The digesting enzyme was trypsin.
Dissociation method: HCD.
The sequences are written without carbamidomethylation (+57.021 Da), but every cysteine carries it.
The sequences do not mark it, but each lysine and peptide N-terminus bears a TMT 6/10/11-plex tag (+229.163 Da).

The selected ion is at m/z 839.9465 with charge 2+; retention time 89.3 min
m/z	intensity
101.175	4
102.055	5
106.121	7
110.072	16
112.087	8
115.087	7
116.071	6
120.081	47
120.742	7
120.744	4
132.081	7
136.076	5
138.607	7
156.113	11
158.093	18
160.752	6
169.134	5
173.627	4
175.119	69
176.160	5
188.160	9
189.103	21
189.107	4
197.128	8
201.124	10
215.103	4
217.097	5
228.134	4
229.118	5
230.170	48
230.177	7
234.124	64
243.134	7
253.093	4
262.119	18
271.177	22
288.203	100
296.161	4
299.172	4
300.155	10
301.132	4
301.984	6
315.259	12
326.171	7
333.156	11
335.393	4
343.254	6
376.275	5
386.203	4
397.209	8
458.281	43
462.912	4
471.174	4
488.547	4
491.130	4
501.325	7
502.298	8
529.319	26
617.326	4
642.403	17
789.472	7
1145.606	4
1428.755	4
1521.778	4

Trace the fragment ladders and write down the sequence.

The precursor appears at m/z 839.9465 with charge 2+; its neutral mass is 1677.878 Da.

For the y series, read from the C-terminus and start from water plus a proton (19.018):
y1 175.119: +156.101 = R
y2 288.203: +113.084 = L/I
y4 502.298: +214.095 = a gap consistent with D + V
y5 617.326: +115.028 = D
MH+ - last y ion: 1061.56 = an unread stretch

Here is the b series, read from the N-terminus and starting from a proton (1.007):
b1 343.254: +342.247 = L/I with the terminal +229.16
b2 458.281: +115.027 = D
b3 529.319: +71.038 = A
b4 642.403: +113.084 = L/I
b5 789.472: +147.069 = F

b 789.472 plus y 617.326 differs from the neutral mass plus two protons by 273.10 = a gap consistent with C(+57.02) + L/I, or S + W

That gives LDALF[273.10 Da]D[214.095 Da]LR; these steps do not settle the rest. Each L may be isoleucine.

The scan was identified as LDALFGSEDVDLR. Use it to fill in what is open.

273.10: GSE, 273.096 by calculation
214.095: VD, 214.095 by calculation
Whole peptide: calculated 1677.878 Da, measured 1677.878.

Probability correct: 0.99
Identified fragments:
- imm(E), 102.055
- imm(R-NH3), 112.087
- imm(F), 120.081
- y_1-NH3, 158.093
- y_1, 175.119
- int. DL-CO, 201.124
- int. DV, 215.103
- int. DL, 229.118
- cleaved tag, 230.170
- y_2-NH3, 271.177
- y_2, 288.203
- int. DAL, 300.155
- a_1, 315.259
- b_1, 343.254
- y_3-NH3, 386.203
- b_2, 458.281
- a_3, 501.325
- y_4, 502.298
- b_3, 529.319
- y_5, 617.326
- b_4, 642.403
- b_5, 789.472